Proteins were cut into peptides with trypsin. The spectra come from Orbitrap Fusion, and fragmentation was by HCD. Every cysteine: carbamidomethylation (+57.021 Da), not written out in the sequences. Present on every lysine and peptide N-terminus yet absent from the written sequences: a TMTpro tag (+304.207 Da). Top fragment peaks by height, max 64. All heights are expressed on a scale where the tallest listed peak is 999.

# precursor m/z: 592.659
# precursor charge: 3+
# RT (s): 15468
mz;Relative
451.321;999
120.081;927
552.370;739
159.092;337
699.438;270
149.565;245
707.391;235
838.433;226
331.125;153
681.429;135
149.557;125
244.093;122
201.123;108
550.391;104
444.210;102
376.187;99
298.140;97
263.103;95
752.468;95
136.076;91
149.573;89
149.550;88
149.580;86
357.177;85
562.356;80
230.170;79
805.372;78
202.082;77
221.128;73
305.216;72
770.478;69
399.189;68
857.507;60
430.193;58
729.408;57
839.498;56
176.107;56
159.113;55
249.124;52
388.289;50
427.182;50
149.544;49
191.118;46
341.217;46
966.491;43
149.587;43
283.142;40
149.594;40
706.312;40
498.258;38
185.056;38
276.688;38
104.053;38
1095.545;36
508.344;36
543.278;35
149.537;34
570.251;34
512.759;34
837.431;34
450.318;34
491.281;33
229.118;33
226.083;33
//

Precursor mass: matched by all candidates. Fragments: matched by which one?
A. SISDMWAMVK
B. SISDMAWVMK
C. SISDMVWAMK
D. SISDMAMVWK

Selected: A, SISDMWAMVK.

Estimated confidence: confident
Peak annotations: 451.32 -> y1 | 159.09 -> imm W | 707.39 -> b4 | 838.43 -> b5 | 681.43 -> y3 | 550.39 -> y2 | 752.47 -> y4 | 305.22 -> intact tag | 341.22 -> y3^2+ | 104.05 -> imm M | 1095.55 -> b7